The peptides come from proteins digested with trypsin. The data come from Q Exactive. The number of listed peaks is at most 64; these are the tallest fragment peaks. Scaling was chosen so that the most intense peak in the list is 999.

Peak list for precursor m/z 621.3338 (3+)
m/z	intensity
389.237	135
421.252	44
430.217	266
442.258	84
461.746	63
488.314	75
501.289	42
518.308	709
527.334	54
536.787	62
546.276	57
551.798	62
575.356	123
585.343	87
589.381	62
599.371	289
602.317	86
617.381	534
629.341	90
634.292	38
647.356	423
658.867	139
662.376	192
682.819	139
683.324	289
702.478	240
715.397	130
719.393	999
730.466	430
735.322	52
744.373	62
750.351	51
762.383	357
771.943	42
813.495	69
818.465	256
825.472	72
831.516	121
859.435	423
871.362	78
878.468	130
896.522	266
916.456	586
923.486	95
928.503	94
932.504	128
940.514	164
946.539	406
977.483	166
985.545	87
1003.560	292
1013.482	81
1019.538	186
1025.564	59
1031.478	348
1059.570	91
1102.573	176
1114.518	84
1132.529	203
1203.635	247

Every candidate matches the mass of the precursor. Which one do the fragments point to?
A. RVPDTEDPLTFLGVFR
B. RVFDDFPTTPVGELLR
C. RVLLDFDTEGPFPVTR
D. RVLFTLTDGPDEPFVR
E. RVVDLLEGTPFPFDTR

D, that is, RVLFTLTDGPDEPFVR. In terms of matched b and y ions, the counts are 2 for A, 0 for B, 1 for C, 14 for D and 1 for E.

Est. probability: 99%
Fragment ions: {"y3": 421.252, "y7²⁺": 430.217, "y4-NH3": 501.289, "y4": 518.308, "a5": 589.381, "b5-H2O": 599.371, "b5": 617.381, "y5-H2O": 629.341, "y5": 647.356, "b6": 730.466, "y6-H2O": 744.373, "y6": 762.383, "b7-H2O": 813.495, "b7": 831.516, "y7": 859.435, "y8": 916.456, "b8": 946.539, "b9-H2O": 985.545, "b9": 1003.560, "y9-H2O": 1013.482, "y9": 1031.478, "y10-H2O": 1114.518, "y10": 1132.529}